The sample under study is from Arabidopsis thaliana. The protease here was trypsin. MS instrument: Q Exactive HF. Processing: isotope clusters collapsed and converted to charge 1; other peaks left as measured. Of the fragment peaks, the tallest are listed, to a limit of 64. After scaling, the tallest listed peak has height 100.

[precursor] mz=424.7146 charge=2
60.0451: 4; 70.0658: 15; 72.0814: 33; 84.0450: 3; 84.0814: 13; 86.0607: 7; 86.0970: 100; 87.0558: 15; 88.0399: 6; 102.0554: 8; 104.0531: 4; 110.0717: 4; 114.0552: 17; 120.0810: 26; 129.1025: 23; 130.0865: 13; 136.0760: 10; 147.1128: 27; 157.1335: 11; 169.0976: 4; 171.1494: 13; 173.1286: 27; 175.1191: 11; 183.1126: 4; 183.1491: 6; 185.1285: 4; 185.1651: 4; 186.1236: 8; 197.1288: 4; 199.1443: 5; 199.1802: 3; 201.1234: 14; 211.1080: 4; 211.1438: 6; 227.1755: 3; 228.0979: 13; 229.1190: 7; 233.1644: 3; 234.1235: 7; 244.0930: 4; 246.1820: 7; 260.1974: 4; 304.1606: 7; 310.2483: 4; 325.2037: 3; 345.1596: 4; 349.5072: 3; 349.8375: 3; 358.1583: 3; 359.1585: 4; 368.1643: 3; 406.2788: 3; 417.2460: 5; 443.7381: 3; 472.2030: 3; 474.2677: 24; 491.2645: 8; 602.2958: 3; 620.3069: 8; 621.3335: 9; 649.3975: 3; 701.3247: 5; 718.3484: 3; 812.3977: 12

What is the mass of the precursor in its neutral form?
It comes to 847.415 Da, via (m/z − 1.00728) × 2.

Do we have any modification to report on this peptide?
Yes. Modification entry: acetylation on the N-terminus.

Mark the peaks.
175.1191 = y1 +R, 304.1606 = y2 +E, 417.2460 = y3 +I, 474.2677 = y4 +G, 621.3335 = y5 +F, 114.0552 = b1 +(ac)-A, 228.0979 = b2 +N, 718.3484 = y6-NH3, 86.0607 = a1, 84.0450 = immonium E-H2O, 86.0970 = immonium L/I, 87.0558 = immonium N, 102.0554 = immonium E, 120.0810 = immonium F

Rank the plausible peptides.
(ac)-ANFGIER - very strong